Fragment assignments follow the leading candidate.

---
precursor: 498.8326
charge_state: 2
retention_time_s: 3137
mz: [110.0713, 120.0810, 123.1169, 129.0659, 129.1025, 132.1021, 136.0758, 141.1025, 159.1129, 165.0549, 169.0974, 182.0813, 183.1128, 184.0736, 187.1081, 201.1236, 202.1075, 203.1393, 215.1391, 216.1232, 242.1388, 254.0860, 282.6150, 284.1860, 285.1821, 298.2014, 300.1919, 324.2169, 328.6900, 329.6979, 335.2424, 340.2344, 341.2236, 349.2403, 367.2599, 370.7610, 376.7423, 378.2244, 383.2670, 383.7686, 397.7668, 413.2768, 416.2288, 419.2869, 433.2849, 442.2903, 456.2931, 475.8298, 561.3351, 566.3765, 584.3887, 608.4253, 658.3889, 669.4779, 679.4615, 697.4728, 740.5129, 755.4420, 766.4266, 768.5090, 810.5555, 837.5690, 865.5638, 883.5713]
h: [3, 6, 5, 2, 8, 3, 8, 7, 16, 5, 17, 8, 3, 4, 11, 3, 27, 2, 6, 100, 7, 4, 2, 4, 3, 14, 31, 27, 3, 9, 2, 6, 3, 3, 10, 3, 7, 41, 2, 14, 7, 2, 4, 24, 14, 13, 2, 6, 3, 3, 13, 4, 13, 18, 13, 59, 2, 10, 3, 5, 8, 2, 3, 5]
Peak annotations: 132.1021 -> y1 | 203.1393 -> y2 | 413.2768 -> y4 | 810.5555 -> y7 | 187.1081 -> b2 | 300.1919 -> b3 | 456.2931 -> b4 | 584.3887 -> b5 | 697.4728 -> b6 | 349.2403 -> b6 2+ | 397.7668 -> b7 2+ | 865.5638 -> b8 | 433.2849 -> b8 2+ | 169.0974 -> b2-H2O | 566.3765 -> b5-H2O | 284.1860 -> b5-NH3 2+ | 679.4615 -> b6-H2O | 340.2344 -> b6-H2O 2+ | 159.1129 -> a2 | 669.4779 -> a6 | 837.5690 -> a8
Candidate peptides: {"SVIRKIPAL": "very likely, 95%", "LSVIRKIPA": "long shot, 5%"}
More than one sequence is compatible with the scan.
Monoisotopic mass: 995.6492 Da
Error: +1.5 ppm
Explained intensity: 35%
Backbone bonds with an ion: 7 of 8
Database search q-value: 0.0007
Organism: Homo sapiens

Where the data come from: Derived from Homo sapiens. Take into account that no protease digestion was applied to these peptides. Instrument used: Orbitrap Fusion Lumos. Fragmentation used: HCD.